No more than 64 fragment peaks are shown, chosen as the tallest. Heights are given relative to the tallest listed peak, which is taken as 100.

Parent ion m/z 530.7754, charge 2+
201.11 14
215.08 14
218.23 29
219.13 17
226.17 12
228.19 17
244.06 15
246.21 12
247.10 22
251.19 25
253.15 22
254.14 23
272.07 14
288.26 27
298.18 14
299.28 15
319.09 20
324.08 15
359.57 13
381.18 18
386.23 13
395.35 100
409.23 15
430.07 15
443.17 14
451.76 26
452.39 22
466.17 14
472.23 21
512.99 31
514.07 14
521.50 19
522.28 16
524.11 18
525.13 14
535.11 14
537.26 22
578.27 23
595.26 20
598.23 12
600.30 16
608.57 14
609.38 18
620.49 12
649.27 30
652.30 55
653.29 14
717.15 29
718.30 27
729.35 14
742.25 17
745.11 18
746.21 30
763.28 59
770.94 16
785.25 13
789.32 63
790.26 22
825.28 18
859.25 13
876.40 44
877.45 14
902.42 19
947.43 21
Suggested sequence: SALHDAFTAK
Reliability: high
PTMs: none
Elemental formula: C47H73N13O15
Calculated monoisotopic mass: 1059.5349 Da
Precursor mass error: +1.3 ppm
Cleavages seen: 7 of 9
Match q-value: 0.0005
Protein match: UPF0358 protein YlaN (ylaN, O07638)
Precursor neutral mass: 1059.536 Da
Peptide ends: one end was not made by the enzyme
Fragment matches: 201.11 (y2-NH3+); 218.23 (y2+); 244.06 (a3+); 254.14 (b3-H2O+); 272.07 (b3+); 319.09 (y3+); 381.18 (a4+); 395.35 (y7++); 409.23 (b4+); 451.76 (y8++); 466.17 (y4+); 537.26 (y5+); 595.26 (b6+); 652.30 (y6+); 653.29 (y6+ M+1); 742.25 (b7+); 789.32 (y7+); 790.26 (y7+ M+1); 902.42 (y8+)

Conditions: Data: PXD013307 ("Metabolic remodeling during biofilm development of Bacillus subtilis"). The sample material stems from Bacillus subtilis subsp. subtilis NCIB 3610 = ATCC 6051 = DSM 10. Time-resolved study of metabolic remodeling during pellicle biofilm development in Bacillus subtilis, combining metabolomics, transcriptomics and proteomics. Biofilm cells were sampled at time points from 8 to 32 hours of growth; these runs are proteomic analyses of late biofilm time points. The protein sample was treated with trypsin for digestion. MS2 fragmentation method: HCD. Fragment m/z values are accurate only to about 0.5.